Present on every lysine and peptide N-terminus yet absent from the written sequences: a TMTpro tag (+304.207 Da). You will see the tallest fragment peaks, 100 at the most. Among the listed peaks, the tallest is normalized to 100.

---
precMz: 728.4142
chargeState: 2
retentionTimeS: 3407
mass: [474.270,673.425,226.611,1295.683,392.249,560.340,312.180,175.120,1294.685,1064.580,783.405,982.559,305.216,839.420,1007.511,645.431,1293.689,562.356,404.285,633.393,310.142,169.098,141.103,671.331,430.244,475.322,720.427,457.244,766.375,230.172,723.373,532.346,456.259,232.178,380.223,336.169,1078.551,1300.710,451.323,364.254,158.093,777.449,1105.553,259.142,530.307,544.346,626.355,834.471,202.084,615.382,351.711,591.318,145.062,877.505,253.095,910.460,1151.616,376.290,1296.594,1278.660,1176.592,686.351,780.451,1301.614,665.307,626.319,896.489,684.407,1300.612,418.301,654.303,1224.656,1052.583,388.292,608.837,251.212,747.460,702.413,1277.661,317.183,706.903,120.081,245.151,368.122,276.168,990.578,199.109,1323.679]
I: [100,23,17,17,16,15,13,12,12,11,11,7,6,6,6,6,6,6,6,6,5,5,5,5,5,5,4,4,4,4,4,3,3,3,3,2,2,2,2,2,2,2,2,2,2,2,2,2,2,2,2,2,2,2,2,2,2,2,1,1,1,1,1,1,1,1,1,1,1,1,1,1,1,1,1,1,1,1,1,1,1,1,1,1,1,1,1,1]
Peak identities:
175.120,y1 +R
276.168,y2 +T
474.270,y4 +PT
686.351,y6 +PD
783.405,y7 +P
896.489,y8 +L
1064.580,y10 +PA
392.249,b1 +S
560.340,b3 +PA
673.425,b4 +L
982.559,b7 +PPD
158.093,y1-NH3
259.142,y2-NH3
456.259,y4-H2O
457.244,y4-NH3
766.375,y7-NH3
364.254,a1
532.346,a3
645.431,a4
141.103,int. PA-CO
169.098,int. PA
199.109,int. PT
310.142,int. PPD
591.318,int. PALPPD
305.216,tag ion
Proposed peptide: SPALPPDPTTR, 99%
Modified residues: only the fixed ones
Molecular formula: C58[13C]7H107N15[15N]2O20
Monoisotopic mass: 1454.8054 Da
Precursor mass error: +5.8 ppm
Share of listed intensity explained: 57%
Protein match: Protein shisa-7 (Shisa7, Q8C3Q5)
Protein's organism: Mus musculus
Neutral mass: 1454.814 Da
Order taken from the database: P2-A3, P6-D7, P8-T9

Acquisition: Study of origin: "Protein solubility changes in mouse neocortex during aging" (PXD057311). Derived from Mus musculus. Protease used: trypsin. Spectra were acquired by HCD fragmentation; the instrument was Orbitrap Exploris 480.